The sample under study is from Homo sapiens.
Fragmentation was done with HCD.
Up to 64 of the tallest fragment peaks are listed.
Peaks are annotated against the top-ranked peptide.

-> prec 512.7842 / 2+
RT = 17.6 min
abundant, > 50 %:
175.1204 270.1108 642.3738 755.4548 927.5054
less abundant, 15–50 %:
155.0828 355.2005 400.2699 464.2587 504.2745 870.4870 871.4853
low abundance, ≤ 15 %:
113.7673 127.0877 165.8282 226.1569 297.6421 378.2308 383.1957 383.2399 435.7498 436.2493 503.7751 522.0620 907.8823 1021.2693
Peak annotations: 175.1204 (y1) | 400.2699 (y3) | 642.3738 (y5) | 755.4548 (y6) | 378.2308 (y6(2+)) | 870.4870 (y7) | 435.7498 (y7(2+)) | 927.5054 (y8) | 464.2587 (y8(2+)) | 155.0828 (b2) | 270.1108 (b3) | 383.1957 (b4) | 383.2399 (y3-17) | 127.0877 (a2) | 355.2005 (a4) | 503.7751 (p-18(2+)) | 504.2745 (p-17(2+)) | 226.1569 (internal PK) | 871.4853 (y7 M+1)
Ranking:
  PGDLQNPKR: 99%
Modifications: none
Molecular formula: C43H73N15O14
Mass error: +7.5 ppm
Intensity explained: 94%
Backbone bonds with an ion: 6 of 8
From protein: DNA fragmentation factor subunit alpha (DFFA, O00273)
Position in protein: 317-325
Organism: Homo sapiens
Precursor neutral mass: 1023.554 Da